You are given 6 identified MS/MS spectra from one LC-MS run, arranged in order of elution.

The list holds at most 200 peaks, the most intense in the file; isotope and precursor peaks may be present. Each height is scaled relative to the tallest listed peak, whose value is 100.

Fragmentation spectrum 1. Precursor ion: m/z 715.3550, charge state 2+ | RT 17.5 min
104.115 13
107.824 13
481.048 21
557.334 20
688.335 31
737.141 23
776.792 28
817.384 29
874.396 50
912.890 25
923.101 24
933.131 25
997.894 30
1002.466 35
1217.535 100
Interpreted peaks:
688.335 → y6
817.384 → y7
874.396 → y8
1002.466 → y9
1217.535 → y12
Peptide matches: {"LVGSAQGEGDNVQR": "90%"}
Mods: none; Calculated mass: 1428.6957 Da; Intensity explained: 52%; Bonds covered: 5 of 13; Organism: Paramecium tetraurelia

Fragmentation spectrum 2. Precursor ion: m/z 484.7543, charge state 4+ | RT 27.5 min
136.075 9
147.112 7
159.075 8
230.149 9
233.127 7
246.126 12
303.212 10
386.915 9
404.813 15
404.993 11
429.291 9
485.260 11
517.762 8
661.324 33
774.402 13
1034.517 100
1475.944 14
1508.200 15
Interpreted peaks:
136.075 → Y immonium
147.112 → y1
159.075 → b2
230.149 → int. TK
303.212 → y2
517.762 → y8++
661.324 → y5
774.402 → y6
1034.517 → y8
Peptide matches: {"ASQC(cam)IITKPYLNEDRK": "90%"}
Mods: carbamidomethylation on C4; Calculated mass: 1934.9884 Da; Intensity explained: 66%; Bonds covered: 6 of 15

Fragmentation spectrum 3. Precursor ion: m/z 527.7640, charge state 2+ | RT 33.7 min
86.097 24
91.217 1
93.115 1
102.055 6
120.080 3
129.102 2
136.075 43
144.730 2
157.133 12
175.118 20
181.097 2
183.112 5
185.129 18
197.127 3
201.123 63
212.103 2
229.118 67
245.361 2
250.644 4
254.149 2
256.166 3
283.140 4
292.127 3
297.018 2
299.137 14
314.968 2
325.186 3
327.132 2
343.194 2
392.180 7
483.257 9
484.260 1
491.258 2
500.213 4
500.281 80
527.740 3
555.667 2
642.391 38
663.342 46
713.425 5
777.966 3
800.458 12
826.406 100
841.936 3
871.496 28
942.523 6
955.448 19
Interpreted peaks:
102.055 → E immonium
136.075 → Y immonium
175.118 → y1
197.127 → int. PV
201.123 → a2
229.118 → b2
250.644 → y4++
299.137 → int. YY-CO
327.132 → int. YY
392.180 → b3
483.257 → y4-NH3
484.260 → y4-NH3 isotope
500.281 → y4
663.342 → y5
826.406 → y6
955.448 → y7
Peptide matches: {"VEYYPVER": "99%"}
Mods: none; Calculated mass: 1053.5131 Da; Intensity explained: 71%; Bonds covered: 5 of 7

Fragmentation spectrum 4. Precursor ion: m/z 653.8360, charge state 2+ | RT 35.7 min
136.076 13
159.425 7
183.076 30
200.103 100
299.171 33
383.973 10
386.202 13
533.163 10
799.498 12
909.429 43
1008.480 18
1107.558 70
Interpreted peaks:
136.076 → Y immonium
183.076 → b2-NH3
200.103 → b2
299.171 → b3
386.202 → y3-NH3
909.429 → y7
1107.558 → y9
Peptide matches: {"AQVVDYDLQQK": "90%"}
Mods: none; Calculated mass: 1305.6565 Da; Intensity explained: 84%; Bonds covered: 3 of 10

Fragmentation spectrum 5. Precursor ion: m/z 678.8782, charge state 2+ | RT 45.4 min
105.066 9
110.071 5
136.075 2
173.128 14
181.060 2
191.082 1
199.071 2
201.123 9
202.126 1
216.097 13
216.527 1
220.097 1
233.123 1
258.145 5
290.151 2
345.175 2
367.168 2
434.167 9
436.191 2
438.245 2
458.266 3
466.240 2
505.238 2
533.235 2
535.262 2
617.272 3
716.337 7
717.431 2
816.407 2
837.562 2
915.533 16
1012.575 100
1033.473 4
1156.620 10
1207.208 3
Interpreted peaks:
173.128 → a2
201.123 → b2
202.126 → b2 isotope
258.145 → b3
345.175 → b4
458.266 → y9++
717.431 → y7
915.533 → y9
1012.575 → y10
1156.620 → y12
Peptide matches: {"SLGSPPTGVLTTAR": "90%"}
Mods: none; Calculated mass: 1355.7409 Da; Intensity explained: 66%; Bonds covered: 5 of 13

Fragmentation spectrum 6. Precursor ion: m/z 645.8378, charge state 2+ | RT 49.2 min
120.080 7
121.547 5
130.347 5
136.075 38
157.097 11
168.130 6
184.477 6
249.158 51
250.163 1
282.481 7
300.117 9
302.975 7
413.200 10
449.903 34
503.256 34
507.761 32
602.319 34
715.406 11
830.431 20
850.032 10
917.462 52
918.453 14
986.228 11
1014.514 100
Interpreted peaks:
136.075 → Y immonium
249.158 → a2
250.163 → a2 isotope
300.117 → int. PSD
413.200 → int. PSDI
503.256 → y4
507.761 → y9++
602.319 → y5
715.406 → y6
830.431 → y7
917.462 → b8
1014.514 → y9
Peptide matches: {"LYPSDIVEQAR": "99%"}
Mods: none; Calculated mass: 1289.6616 Da; Intensity explained: 76%; Bonds covered: 6 of 10

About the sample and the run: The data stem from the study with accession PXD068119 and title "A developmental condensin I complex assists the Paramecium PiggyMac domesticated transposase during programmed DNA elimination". The analysed material came from Paramecium tetraurelia. The study asks how the Paramecium PiggyMac (Pgm) domesticated transposase and its PgmL partners are targeted during programmed DNA elimination. Proximity labelling proteomes of Pgm and PgmL4a revealed condensin I subunits, and immunoprecipitations of a developmental condensin tested its physical links to the cleavage machinery. The peptides come from proteins digested with trypsin. The mass spectrometer was timsTOF Pro 2.